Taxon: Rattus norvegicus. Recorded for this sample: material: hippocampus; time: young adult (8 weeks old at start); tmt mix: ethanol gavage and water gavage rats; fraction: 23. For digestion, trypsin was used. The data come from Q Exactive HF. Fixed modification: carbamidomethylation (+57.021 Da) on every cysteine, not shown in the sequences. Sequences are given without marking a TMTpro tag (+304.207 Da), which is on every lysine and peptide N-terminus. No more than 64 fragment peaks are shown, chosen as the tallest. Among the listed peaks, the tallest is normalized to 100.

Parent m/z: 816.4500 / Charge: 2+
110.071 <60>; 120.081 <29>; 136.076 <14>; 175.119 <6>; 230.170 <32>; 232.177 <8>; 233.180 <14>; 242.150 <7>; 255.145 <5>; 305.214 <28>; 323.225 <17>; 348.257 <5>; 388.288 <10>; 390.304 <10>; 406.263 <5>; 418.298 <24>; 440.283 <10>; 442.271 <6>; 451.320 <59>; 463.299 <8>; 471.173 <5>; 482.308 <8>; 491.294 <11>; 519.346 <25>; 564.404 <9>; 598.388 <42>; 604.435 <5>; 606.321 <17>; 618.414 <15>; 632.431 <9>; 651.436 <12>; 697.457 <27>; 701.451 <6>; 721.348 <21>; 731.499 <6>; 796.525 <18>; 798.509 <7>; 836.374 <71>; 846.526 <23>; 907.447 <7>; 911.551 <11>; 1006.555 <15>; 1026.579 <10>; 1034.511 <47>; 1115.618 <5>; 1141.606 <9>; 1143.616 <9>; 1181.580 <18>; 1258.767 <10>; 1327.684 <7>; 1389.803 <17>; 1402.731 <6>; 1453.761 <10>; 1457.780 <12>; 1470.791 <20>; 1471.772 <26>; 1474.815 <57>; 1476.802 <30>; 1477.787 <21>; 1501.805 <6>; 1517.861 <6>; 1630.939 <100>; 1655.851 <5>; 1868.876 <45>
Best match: WDDDVVFK
Assignment confidence: secure
Chemical formula: C64[13C]14H116N12[15N]4O21; Calculated monoisotopic mass: 1630.8852 Da; Error: +0.1 ppm; Bonds covered: 7 of 7; Protein match: Spliceosome-associated protein CWC15 homolog (Cwc15, Q5BJP2); Precursor neutral mass: 1630.885 Da; Order not shown by the fragments: none
Marked peaks:
451.320 → y1
598.388 → y2
697.457 → y3
796.525 → y4
911.551 → y5
1026.579 → y6
1141.606 → y7
491.294 → b1
606.321 → b2
721.348 → b3
836.374 → b4
1034.511 → b6
1181.580 → b7
463.299 → a1
120.081 → imm(F)
305.214 → intact tag